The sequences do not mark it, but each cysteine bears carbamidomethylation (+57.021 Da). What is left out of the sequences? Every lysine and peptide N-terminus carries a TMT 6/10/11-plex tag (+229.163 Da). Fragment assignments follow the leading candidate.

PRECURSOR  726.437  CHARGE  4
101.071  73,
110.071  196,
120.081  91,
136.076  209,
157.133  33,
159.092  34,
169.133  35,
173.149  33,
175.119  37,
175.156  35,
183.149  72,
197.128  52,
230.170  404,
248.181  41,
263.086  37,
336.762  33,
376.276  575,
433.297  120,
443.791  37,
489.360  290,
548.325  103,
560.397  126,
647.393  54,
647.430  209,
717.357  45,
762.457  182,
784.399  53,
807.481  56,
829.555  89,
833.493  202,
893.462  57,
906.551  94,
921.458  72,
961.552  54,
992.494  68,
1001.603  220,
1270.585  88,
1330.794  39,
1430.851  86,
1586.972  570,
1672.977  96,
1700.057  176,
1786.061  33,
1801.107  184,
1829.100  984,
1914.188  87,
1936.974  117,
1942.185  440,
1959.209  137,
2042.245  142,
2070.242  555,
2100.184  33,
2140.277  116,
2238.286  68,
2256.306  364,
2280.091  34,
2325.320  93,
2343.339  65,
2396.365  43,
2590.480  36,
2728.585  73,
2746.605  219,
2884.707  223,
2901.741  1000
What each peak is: 101.071 Q immonium | 230.170 cleaved tag | 376.276 y1 | 443.791 b4^2 | 489.360 y2 | 560.397 y3 | 647.430 y4 | 762.457 y5 | 829.555 b3 | 833.493 y6 | 961.552 y7 | 1001.603 b5 | 1586.972 b8 | 1700.057 b9 | 1801.107 a10 | 1829.100 b10 | 1914.188 a11 | 1942.185 b11 | 2042.245 a12 | 2070.242 b12 | 2238.286 b14-18 | 2256.306 b14 | 2325.320 b15-18 | 2343.339 b15 | 2396.365 b16-18
Sequence: KLEGDLKDLELQADSAIK
Conf.: 0.99
Also possible: none
Modifications: only the fixed ones; Elemental formula: C118[13C]16H228N26[15N]4O39; Calculated monoisotopic mass: 2901.7198 Da; Matched intensity: 61%; Bond coverage: 13 of 17; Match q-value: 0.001; Protein: Myosin-11 (MYH11, P35749); Neutral mass: 2901.719 Da; Residues the ladder does not order: K1-E3, L6-D8

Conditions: Organism of origin: Homo sapiens. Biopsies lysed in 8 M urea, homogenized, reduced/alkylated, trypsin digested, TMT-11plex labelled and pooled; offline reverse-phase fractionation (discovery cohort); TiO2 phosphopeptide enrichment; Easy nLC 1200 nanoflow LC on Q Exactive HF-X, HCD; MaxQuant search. The sample: material: esophageal biopsy; multiplexed: Barrett's esophagus, paired adjacent normal and non-Barrett's control biopsies. Digest: trypsin. Acquired on Q Exactive HF-X. Processing: isotope clusters collapsed and converted to charge 1; other peaks left as measured.